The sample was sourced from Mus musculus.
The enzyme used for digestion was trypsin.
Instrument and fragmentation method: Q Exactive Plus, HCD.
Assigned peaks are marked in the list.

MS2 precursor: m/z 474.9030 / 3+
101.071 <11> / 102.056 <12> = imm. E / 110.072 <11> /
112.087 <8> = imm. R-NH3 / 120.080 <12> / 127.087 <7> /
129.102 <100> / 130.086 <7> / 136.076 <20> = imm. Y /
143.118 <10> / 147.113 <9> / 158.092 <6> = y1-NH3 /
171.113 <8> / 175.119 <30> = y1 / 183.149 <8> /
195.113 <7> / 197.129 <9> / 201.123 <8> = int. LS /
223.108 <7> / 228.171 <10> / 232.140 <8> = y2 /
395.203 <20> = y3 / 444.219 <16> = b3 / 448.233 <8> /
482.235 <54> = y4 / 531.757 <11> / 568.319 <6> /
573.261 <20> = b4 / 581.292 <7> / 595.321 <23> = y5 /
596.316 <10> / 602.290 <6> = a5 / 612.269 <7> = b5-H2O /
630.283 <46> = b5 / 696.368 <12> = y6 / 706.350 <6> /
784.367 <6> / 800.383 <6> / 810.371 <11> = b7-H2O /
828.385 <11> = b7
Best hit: RTE(cam)EGPTLSYGR
How sure: unlikely
Alternatives: (cam)-RTEEGPTLSYGR, unlikely
Observed mass: 1421.687 Da